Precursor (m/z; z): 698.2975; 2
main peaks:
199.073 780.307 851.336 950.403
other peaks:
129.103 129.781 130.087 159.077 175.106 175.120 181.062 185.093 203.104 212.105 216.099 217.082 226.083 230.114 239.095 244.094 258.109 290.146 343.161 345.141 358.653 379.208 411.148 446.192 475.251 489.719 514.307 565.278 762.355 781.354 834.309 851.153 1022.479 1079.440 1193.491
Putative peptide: TTNEVASC[+57.0215]NEDR
Match confidence: 99%
Alternatives: -
Monoisotopic mass: 1394.5732 Da; Mass error: +5.2 ppm; Backbone bonds with an ion: 7 of 11
Assignments: int(AS) at 159.077, a2 at 175.106, y1 at 175.120, b2-18 at 185.093, b2 at 203.104, int(TN) at 216.099, int(NE-18) at 226.083, int(NE) at 244.094, y2 at 290.146, int(NEV) at 343.161, int(TNE) at 345.141, b4 at 446.192, y6 at 780.307, y7-17 at 834.309, y7 at 851.336, y8 at 950.403, y9 at 1079.440, y10 at 1193.491

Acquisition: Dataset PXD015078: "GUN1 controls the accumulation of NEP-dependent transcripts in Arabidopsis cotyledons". The sample derives from Arabidopsis thaliana. Sample details: strain: Col-0; genotype: wild type; material: seedlings (cotyledons); treatment: lincomycin; time: 6 days after sowing; extract: soluble protein fraction. Enzyme: trypsin. Instrument used: Q Exactive.